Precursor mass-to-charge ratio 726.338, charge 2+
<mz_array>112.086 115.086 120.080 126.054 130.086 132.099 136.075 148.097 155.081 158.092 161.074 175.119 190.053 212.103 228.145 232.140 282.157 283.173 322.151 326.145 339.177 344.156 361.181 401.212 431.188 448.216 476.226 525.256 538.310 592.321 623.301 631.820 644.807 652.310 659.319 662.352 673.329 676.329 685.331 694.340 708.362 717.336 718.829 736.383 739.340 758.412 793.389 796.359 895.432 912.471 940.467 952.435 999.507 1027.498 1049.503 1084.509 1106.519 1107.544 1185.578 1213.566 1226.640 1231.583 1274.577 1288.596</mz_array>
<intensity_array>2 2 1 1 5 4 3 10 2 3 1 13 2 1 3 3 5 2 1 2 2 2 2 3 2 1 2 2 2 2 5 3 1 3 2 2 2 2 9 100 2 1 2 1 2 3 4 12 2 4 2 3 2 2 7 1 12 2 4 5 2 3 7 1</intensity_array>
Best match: (+42.01)-M(+15.99)RGPGVGSGFSGER
Match confidence: 99%
Runners-up: nothing close
Modified residues: acetylation on the N-terminus and oxidation on M1
Formula: C59H94N20O21S
Bonds covered: 11 of 13
Organism: Mus musculus
Order not shown by the fragments: G9-F10, G12-E13
Ion assignments: {"112.086": "imm. R-NH3", "120.080": "imm. F", "158.092": "y(1)-NH3", "175.119": "y(1)", "190.053": "b(1)", "212.103": "internal-GPG", "282.157": "b(2)-CH4SO", "339.177": "b(3)-CH4SO", "344.156": "y(3)-NH3", "361.181": "y(3)", "431.188": "y(4)-NH3", "448.216": "y(4)", "525.256": "y(11)++", "592.321": "b(6)-CH4SO", "623.301": "y(13)-NH3++", "631.820": "y(13)++", "652.310": "y(6)", "694.340": "parent-CH4SO++", "717.336": "parent-H2O++", "739.340": "y(7)", "796.359": "y(8)", "895.432": "y(9)", "940.467": "b(10)-CH4SO", "952.435": "y(10)", "1027.498": "b(11)-CH4SO", "1049.503": "y(11)", "1106.519": "y(12)", "1213.566": "b(13)-CH4SO"}

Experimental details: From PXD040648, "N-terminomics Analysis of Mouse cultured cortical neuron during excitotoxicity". organism=Mus musculus. Sample details: strain: C57BL/6; material: primary cortical neurons (embryonic, 7 days in vitro); medium: neurobasal medium with B27; extract: N-terminal peptide enrichment (TAILS); fraction: fraction 1. The protease used was trypsin. Note that the data were acquired on LTQ Orbitrap with HCD fragmentation.